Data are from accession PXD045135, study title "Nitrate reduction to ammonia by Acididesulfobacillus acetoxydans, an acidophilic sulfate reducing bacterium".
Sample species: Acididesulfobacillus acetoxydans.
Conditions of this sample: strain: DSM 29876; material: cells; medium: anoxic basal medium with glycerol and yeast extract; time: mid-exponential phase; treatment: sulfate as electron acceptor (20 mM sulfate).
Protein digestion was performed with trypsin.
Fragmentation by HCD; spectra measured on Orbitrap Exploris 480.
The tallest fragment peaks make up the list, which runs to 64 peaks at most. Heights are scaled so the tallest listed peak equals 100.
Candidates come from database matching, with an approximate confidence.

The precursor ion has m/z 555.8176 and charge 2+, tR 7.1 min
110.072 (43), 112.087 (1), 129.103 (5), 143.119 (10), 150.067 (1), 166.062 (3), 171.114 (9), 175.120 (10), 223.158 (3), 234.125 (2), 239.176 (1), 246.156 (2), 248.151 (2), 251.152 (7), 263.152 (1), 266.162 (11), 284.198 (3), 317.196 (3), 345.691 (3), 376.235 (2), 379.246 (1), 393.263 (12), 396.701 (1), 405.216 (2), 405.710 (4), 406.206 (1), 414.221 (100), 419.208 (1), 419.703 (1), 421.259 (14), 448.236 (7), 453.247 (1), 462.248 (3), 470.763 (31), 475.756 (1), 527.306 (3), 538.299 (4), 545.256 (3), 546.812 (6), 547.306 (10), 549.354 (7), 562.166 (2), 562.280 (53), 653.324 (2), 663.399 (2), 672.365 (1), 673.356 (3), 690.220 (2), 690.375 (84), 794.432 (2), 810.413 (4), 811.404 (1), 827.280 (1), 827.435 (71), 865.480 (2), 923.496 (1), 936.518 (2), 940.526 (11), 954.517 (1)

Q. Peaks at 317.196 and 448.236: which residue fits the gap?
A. A residue mass of 131.040, that of methionine (M), matches the observed gap of 131.040.

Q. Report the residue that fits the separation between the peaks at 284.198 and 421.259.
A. The spacing of 137.061 matches histidine (H), whose residue mass is 137.059.

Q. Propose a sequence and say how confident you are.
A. GLIHKNMAAR
Probability: 0.99

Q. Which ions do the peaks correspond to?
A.
110.072  imm. H
112.087  imm. R-NH3
143.119  a2
171.114  b2
175.120  y1
223.158  internal IH-CO
246.156  y2
251.152  internal IH
266.162  internal HK
284.198  b3
317.196  y3
345.691  y6^2
379.246  internal IHK
393.263  a4
405.710  y7-NH3^2
414.221  y7^2
421.259  b4
448.236  y4
462.248  y8-NH3^2
470.763  y8^2
527.306  y9^2
545.256  y5-NH3
546.812  parent-H2O^2
547.306  parent-NH3^2
549.354  b5
562.280  y5
663.399  b6
690.375  y6
794.432  b7
810.413  y7-NH3
827.435  y7
865.480  b8
923.496  y8-NH3
936.518  b9
940.526  y8

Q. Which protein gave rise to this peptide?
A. Small ribosomal subunit protein bS20 (rpsT, A0A8S0W616), residues 64 to 73.

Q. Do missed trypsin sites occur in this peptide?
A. missed=1; after K5.

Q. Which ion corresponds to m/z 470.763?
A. The annotation at m/z 470.763 is y8^2, which stands for the last 8 residues (IHKNMAAR), charge 2+.